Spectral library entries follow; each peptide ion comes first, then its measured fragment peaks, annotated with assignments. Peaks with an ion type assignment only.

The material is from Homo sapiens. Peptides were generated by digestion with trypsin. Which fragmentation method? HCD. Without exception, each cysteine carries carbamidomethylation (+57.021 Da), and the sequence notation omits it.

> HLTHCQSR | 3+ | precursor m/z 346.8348
84.045:9 (Imm-Q-NH3) / 86.097:15 (Imm-L/I) / 101.072:6 (Imm-Q) / 110.072:100 (Imm-H) /
112.088:9 (Imm-R-NH3) / 133.044:12 (Imm-C(cam)) / 158.093:15 (y1-NH3+) / 175.119:60 (y1+) /
223.156:8 (a2+) / 251.151:14 (b2+) / 262.152:9 (y2+) / 344.153:13 (y5++) /
352.200:4 (b3+) / 373.181:6 (y3-NH3+) / 390.211:12 (y3+) / 394.679:6 (y6++) /
533.214:4 (y4-NH3+) / 550.242:27 (y4+) / 687.299:3 (y5+)
Conf.: 0.99

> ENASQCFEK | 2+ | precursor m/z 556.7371
84.045:72 (Imm-E-H2O) / 84.082:84 (Imm-K-NH3) / 101.072:19 (Imm-Q) / 102.056:58 (a1+) /
120.081:16 (Imm-F) / 129.103:76 (y1-H2O+) / 130.087:44 (y1-NH3+) / 147.113:99 (y1+) /
216.098:20 (a2+) / 226.083:100 (b2-H2O+) / 244.094:30 (b2+) / 258.146:33 (y2-H2O+) /
276.156:30 (y2+) / 297.120:66 (b3-H2O+) / 423.226:37 (y3+) / 583.256:76 (y4+) /
694.289:45 (y5-NH3+) / 711.313:37 (y5+) / 798.346:74 (y6+) / 869.383:42 (y7+)
Conf.: 0.99

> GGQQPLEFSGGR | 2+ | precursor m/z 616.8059
86.097:22 (Imm-L/I) / 87.056:6 (a2+) / 101.072:42 (Imm-Q) / 102.056:5 (Imm-E) /
112.088:5 (Imm-R-NH3) / 115.051:19 (b2+) / 120.081:10 (Imm-F) / 158.093:3 (y1-NH3+) /
175.120:13 (y1+) / 183.150:4 (internal-PL-CO) / 186.088:6 (internal-GQ) / 211.144:3 (internal-PL) /
215.115:6 (a3+) / 226.120:3 (internal-QP) / 243.110:34 (b3+) / 243.135:3 (internal-LE) /
257.125:8 (internal-QQ) / 289.162:5 (y3+) / 353.157:3 (b4-H2O+) / 354.141:6 (b4-NH3+) /
371.168:8 (b4+) / 376.195:11 (y4+) / 431.726:5 (y8++) / 486.750:10 (y9-H2O++) /
523.264:19 (y5+) / 550.782:2 (y10-H2O++) / 652.307:13 (y6+) / 765.392:8 (y7+) /
844.435:2 (y8-H2O+) / 845.419:3 (y8-NH3+) / 862.444:100 (y8+) / 973.477:6 (y9-NH3+) /
990.506:6 (y9+)
Conf.: 0.99

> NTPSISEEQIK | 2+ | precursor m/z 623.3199
86.097:100 (Imm-L/I) / 101.072:18 (Imm-Q) / 102.056:52 (Imm-E) / 129.103:68 (y1-H2O+) /
130.087:34 (y1-NH3+) / 147.113:52 (y1+) / 188.104:66 (a2+) / 216.099:44 (b2+) /
506.775:14 (y9-H2O++) / 515.775:71 (y9++) / 517.295:11 (y4+) / 614.314:13 (precursor-H2O++) /
614.808:10 (precursor-NH3++) / 733.375:59 (y6+) / 846.459:28 (y7+) / 933.493:42 (y8+) /
1030.546:61 (y9+)
Conf.: 0.99

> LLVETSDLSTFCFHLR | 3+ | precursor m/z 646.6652
173.129:9 (internal-LS-CO) / 175.119:36 (y1+) / 185.165:21 (internal-LV-CO) / 199.181:100 (a2+) /
201.124:41 (internal-LS) / 213.161:10 (internal-LV) / 227.176:60 (b2+) / 229.118:32 (internal-VE) /
286.104:9 (internal-TSD-H2O) / 288.203:17 (y2+) / 304.114:18 (internal-TSD) / 425.262:18 (y3+) /
534.260:11 (y8++) / 572.336:15 (y4+) / 732.365:33 (y5+) / 742.356:11 (y12++) /
879.429:34 (y6+) / 980.479:37 (y7+) / 1067.511:62 (y8+) / 1180.607:19 (y9+) /
1295.625:13 (y10+) / 1382.646:11 (y11+) / 1483.700:9 (y12+)
Conf.: 0.99